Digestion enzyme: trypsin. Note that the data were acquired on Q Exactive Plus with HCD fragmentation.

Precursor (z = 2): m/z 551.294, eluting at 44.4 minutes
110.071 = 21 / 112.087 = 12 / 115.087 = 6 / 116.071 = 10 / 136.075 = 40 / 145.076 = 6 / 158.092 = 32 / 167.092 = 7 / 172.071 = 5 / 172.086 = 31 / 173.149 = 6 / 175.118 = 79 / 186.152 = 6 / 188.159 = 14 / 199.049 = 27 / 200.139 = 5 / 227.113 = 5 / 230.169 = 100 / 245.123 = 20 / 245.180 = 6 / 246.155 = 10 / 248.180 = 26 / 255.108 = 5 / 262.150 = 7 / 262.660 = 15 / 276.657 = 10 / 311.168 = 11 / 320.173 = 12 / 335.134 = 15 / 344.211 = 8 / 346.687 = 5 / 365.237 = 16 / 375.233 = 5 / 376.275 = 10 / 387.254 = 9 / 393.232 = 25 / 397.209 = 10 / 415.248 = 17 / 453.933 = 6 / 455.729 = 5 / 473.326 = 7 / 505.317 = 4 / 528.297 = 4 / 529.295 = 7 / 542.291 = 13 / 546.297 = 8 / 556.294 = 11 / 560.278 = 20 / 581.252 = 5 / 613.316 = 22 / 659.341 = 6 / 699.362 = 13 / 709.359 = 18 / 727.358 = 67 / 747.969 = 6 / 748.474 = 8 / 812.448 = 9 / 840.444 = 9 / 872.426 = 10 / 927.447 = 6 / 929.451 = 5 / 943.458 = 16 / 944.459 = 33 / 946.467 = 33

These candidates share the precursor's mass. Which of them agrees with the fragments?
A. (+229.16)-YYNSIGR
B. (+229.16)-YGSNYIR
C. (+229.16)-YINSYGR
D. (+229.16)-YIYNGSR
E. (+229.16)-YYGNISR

(+229.16)-YYGNISR, labeled E. The b and y ion matches total 5 for A, 3 for B, 3 for C, 5 for D and 10 for E.

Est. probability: 99%
What each peak is:
112.087 → immonium R-NH3
136.075 → immonium Y
158.092 → y1-NH3
175.118 → y1
230.169 → cleaved tag
245.123 → y2-NH3
262.150 → y2
335.134 → int(YGN)
365.237 → a1
375.233 → y3
393.232 → b1
528.297 → a2
542.291 → prec-H2O²⁺
546.297 → y5
556.294 → b2
613.316 → b3
699.362 → a4
709.359 → y6
727.358 → b4
812.448 → a5
840.444 → b5